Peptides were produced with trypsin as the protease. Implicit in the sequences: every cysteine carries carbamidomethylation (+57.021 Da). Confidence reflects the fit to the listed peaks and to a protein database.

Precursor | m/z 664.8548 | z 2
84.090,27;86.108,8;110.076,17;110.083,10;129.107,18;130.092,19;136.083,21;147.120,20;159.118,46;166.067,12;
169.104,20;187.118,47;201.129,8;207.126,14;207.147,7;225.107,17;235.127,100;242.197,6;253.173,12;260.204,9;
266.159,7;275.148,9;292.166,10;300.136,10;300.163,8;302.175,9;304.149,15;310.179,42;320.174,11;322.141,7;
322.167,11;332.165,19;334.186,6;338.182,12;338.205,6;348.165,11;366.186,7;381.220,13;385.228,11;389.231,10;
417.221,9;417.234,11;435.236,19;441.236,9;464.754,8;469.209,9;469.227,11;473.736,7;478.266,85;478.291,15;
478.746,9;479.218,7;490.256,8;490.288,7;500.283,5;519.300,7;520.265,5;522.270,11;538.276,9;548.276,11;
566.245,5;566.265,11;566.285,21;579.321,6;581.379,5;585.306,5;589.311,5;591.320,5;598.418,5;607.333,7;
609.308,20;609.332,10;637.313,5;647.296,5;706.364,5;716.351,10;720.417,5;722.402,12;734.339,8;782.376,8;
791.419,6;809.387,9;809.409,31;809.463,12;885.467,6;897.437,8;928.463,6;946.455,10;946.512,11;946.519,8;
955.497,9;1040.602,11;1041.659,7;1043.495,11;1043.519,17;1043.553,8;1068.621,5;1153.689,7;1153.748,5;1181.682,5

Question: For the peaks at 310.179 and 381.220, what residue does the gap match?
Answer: Taking the difference yields 71.041, in agreement with alanine (A), residue mass 71.037.

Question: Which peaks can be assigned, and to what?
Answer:
- 310.179: y2+ +YK
- 381.220: y3+ +A
- 478.266: y4+ +P
- 609.308: y5+ +M
- 722.402: y6+ +I
- 809.409: y7+ +S
- 473.736: y8++ +H
- 1043.519: y9+ +P
- 522.270: y9++
- 720.417: b7+
- 292.166: y2-H2O+
- 791.419: y7-H2O+
- 928.463: y8-H2O+
- 589.311: b6-H2O+
- 417.221: b8-H2O++
- 300.136: internal MPA
- 320.174: internal HSI-H2O
- 332.165: internal SIM
- 334.186: internal VPH
- 338.182: internal HSI
- 435.236: internal PHSI

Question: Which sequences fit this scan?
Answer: {"SVVPHSIMPAYK": "99%"}